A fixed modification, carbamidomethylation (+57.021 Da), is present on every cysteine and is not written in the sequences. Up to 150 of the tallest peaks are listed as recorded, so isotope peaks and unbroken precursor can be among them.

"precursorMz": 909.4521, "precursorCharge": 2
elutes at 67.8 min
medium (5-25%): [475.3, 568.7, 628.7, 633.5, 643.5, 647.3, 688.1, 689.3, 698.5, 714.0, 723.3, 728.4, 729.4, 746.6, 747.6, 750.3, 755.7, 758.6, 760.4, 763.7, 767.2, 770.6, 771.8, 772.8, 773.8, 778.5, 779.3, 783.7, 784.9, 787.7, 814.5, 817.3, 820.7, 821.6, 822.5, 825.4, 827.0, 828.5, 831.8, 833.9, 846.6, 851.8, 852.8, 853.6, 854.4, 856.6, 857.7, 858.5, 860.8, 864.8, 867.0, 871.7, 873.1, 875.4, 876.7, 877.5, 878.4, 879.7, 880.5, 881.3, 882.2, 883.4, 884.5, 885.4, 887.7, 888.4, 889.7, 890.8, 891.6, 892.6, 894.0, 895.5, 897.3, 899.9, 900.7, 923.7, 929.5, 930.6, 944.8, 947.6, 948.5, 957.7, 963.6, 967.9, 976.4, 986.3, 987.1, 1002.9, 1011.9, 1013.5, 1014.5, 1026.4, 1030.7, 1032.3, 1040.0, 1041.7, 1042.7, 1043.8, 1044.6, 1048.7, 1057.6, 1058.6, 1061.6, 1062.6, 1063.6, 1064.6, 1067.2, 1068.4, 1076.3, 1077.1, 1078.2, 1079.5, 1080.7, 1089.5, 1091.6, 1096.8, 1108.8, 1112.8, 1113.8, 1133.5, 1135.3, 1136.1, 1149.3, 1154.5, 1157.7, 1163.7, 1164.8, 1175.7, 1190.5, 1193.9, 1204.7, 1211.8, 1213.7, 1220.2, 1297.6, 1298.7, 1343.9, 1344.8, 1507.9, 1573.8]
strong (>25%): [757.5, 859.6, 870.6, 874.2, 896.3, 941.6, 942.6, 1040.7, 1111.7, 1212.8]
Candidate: LMN[Deamidated]DMTAVALNYGIYK
ID confidence: strong, 95%
PTMs: deamidation on N3
Molecular formula: C81H128N18O25S2
Precursor mass error: +8.6 ppm
Bond coverage: 9 of 15
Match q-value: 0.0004
Protein match: Heat shock protein 105 kDa (Hsph1, Q61699)
Position in protein: 170-185
Taxon: Mus musculus
Precursor neutral mass: 1816.890 Da
Assigned peaks: 643.5 [y5+] | 757.5 [y6+] | 870.6 [y7+] | 941.6 [y8+] | 1040.7 [y9+] | 1111.7 [y10+] | 1212.8 [y11+] | 1343.9 [y12+] | 1573.8 [y14+] | 787.7 [y14++] | 475.3 [b4+] | 778.5 [b7+] | 1061.6 [b10+] | 1175.7 [b11+] | 689.3 [b6-H2O+] | 760.4 [b7-H2O+] | 859.6 [b8-H2O+] | 930.6 [b9-H2O+] | 1157.7 [b11-H2O+] | 750.3 [a7+] | 758.6 [y6+ M+1] | 779.3 [b7+ M+1] | 860.8 [b8-H2O+ M+1] | 871.7 [y7+ M+1] | 942.6 [y8+ M+1] | 1041.7 [y9+ M+1] | 1062.6 [b10+ M+1] | 1112.8 [y10+ M+1] | 1213.7 [y11+ M+1] | 1344.8 [y12+ M+1]

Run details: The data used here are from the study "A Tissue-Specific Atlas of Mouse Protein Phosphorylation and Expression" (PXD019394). Sample from Mus musculus. Conditions of this sample: run type: fraction series; material: brain; extract: whole proteome, in-gel tryptic digest; fraction: 5. Digestion: trypsin. Fragment spectra were generated by CID and measured on LTQ Orbitrap. Fragment m/z values are accurate only to about 0.5.